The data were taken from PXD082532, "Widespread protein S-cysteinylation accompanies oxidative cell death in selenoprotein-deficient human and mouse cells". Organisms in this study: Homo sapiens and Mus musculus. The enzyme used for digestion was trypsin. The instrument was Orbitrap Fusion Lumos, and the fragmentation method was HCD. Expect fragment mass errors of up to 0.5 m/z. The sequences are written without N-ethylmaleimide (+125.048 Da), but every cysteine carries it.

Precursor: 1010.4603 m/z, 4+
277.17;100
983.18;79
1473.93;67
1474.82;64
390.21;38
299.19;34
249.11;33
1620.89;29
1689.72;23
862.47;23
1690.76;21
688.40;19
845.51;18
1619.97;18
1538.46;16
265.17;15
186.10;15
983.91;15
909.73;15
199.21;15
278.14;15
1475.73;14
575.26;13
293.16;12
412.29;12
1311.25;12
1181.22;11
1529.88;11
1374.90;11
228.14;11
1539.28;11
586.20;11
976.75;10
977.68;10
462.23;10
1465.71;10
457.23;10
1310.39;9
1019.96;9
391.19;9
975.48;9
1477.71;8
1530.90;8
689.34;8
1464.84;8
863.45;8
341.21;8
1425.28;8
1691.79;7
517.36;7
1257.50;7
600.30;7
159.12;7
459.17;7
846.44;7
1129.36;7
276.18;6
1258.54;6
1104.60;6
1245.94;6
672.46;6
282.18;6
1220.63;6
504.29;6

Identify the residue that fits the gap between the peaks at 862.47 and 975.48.
The interval measures 113.01 and matches leucine or isoleucine (L/I), residue mass 113.08.

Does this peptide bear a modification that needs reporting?
Negative.

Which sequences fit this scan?
FEIINAIYEPTEEECEWKPDEEDEISEELKEK - 0.99

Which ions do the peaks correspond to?
immonium W at 159.12; a2 at 249.11; y2 at 276.18; b2 at 277.17; b3 at 390.21; b3 13C at 391.19; y4 at 517.36; b5-NH3 at 600.30; b6 at 688.40; b6 13C at 689.34; y14++ or y7-NH3 at 845.51; y7 at 862.47; y7 13C at 863.45; y15++ at 909.73; y8 at 975.48; y23+++ at 983.18; y9 at 1104.60; y18++ at 1181.22; y19++ at 1245.94; y20++ at 1310.39; y21++ at 1374.90; y22++ at 1425.28; y23-H2O++ at 1464.84; y23++ at 1473.93; y12 at 1477.71; y24++ at 1538.46; y25++ at 1619.97; y14 at 1689.72; y14 13C at 1690.76

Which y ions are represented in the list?
y2, y4, y7, y8, y9, y12, y14, y15, y18, y19, y20, y21, y22, y23, y24 and y25.